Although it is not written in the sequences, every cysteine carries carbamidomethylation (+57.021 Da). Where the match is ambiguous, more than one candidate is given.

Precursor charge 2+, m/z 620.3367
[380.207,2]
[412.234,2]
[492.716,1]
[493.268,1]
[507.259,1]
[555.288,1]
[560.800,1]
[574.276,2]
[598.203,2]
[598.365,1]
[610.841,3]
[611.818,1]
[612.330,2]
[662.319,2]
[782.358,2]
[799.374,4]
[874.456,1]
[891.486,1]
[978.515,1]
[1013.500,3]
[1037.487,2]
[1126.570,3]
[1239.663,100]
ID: ILK[hydroxyisobutyryl]HSPESSR
Probability: 40%
Precursor neutral mass: 1238.659 Da
Peak identities:
ion	m/z
y6	662.319
y7	799.374
y8	1013.500
y8++	507.259
y9	1126.570
b7	891.486
b8	978.515
y7-NH3	782.358
y9-NH3++	555.288
b7-NH3	874.456
precursor-NH3++	611.818
precursor	1239.663

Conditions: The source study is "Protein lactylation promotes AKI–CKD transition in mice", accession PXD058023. Biological source: Mus musculus. The study asks whether protein lactylation drives the transition from acute kidney injury to chronic kidney disease in mice. Severe and moderate ischemic AKI models (35 or 25 min bilateral renal ischemia) were compared, and the lactylome of kidney tissue was profiled over time after injury. Recorded for this sample: material: kidney. Proteolytic enzyme: trypsin. Run on timsTOF Pro. Fragment m/z values are singly charged equivalents where a charge could be assigned, and as recorded otherwise.